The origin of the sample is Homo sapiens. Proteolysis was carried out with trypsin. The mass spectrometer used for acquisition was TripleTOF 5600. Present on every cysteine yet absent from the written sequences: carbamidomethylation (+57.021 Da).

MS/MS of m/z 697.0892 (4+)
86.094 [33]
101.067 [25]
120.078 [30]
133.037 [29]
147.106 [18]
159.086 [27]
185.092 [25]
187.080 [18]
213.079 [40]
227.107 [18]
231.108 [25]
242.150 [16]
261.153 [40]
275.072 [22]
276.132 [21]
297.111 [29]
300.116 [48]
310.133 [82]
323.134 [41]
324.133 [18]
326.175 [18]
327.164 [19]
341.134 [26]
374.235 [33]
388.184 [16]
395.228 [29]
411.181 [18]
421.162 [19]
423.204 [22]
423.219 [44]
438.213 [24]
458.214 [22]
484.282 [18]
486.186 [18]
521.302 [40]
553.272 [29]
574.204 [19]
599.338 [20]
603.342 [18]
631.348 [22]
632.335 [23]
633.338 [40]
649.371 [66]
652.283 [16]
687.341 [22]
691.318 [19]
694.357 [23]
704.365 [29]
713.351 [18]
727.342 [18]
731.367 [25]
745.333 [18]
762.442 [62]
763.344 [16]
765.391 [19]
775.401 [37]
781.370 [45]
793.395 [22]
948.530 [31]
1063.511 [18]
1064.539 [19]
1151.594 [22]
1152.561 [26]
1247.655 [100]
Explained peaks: 261.15 [y2 +NK], 374.24 [y3 +L], 521.30 [y4 +F], 649.37 [y5 +Q], 762.44 [y6 +I], 948.53 [y7 +W], 1247.66 [y10 +PSD], 553.27 [b5], 781.37 [b7 +DL], 632.34 [y5-17], 1063.51 [b10-17], 242.15 [internal ALG], 300.12 [internal PSD], 327.16 [internal TQP], 423.22 [internal PPDL], 727.34 [internal PSDWIQ], 86.09 [immonium L/I], 120.08 [immonium F]
Rank 1: ETQPPDLPTTALGGCPSDWIQFLNK, fairly high, 90%
PTMs: only the fixed ones | Bond coverage: 9 of 24 | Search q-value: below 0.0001 | Protein match: C-type mannose receptor 2 (MRC2, Q9UBG0) | Organism: Homo sapiens | Neutral mass: 2784.328 Da